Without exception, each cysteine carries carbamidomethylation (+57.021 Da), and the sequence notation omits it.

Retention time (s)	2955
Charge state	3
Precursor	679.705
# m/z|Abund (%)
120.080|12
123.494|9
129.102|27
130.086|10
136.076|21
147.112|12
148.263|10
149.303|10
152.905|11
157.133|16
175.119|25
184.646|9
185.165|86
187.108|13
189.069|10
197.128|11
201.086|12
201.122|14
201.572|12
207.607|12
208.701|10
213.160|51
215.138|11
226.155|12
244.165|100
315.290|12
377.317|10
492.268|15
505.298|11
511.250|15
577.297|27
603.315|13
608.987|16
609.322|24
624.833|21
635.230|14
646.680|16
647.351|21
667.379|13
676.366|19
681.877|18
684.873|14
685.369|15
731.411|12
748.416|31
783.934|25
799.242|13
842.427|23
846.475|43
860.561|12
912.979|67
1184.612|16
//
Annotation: y1 = 147.11, y2 = 244.17, y3(2+) = 187.11, y5 = 577.30, y6 = 676.37, y8 = 846.48, y9(2+) = 492.27, y14(2+) = 748.42, y15(2+) = 783.93, y17(2+) = 912.98, y17(3+) = 608.99, y18(3+) = 646.68, b2 = 213.16, b12(2+) = 624.83, y1-H2O = 129.10, y1-NH3 = 130.09, y2-H2O = 226.16, a2 = 185.17, internal EA = 201.09, imm(F) = 120.08, y17(3+) iso1 = 609.32
Putative IDs:
1. VIEEAKALAEHGIVFGEPK (prob. 0.99)
PTMs: none
Calculated monoisotopic mass: 2036.0942 Da
Bond coverage: 12 of 18
Neutral mass: 2036.093 Da
Residues whose order the peaks leave open: K6-E10, F15-G16

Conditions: Biological source: Escherichia coli. The protease used was trypsin. Run on Orbitrap Fusion Lumos.